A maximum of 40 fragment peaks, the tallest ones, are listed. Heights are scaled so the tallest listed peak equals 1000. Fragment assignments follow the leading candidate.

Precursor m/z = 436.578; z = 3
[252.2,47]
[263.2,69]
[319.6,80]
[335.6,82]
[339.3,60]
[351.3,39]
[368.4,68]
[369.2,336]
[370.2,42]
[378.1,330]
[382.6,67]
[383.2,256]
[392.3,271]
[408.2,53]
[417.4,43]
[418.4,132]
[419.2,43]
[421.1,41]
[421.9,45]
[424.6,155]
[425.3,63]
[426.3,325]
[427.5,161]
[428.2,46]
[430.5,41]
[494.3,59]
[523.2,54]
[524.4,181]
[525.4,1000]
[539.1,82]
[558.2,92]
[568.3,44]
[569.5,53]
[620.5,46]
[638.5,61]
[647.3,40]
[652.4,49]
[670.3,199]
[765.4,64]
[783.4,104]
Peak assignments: [(339.3, "y3 +LAK[Label:13C(6)15N(2)]"), (426.3, "y4 +S"), (525.4, "y5 +V"), (638.5, "y6 +I"), (670.3, "b6"), (335.6, "b6(2+)"), (783.4, "b7 +I"), (392.3, "b7(2+)"), (620.5, "y6-H2O"), (765.4, "b7-H2O"), (383.2, "b7-H2O(2+)")]
Call: AK[Label:13C(6)15N(2)]DMDTIVSLAK[Label:13C(6)15N(2)], probability 99%
Calculated mass: 1306.7137 Da
Explained intensity: 49%
Cleavages seen: 4 of 11
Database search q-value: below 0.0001
Protein: Glycine--tRNA ligase (glyQS, A6QHA8)
Location: 2-13
Taxon: Staphylococcus aureus
Precursor neutral mass: 1306.712 Da
Order not fixed by the main ion series: A1-T6, L10-K12

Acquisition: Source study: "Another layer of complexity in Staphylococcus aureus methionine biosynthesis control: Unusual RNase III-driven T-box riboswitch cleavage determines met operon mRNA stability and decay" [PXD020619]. Organism of origin: Staphylococcus aureus subsp. aureus str. Newman. The proteins had been digested by trypsin. The peptide ions were fragmented by CID. Fragments were measured at unit resolution, so match them within 0.5 m/z.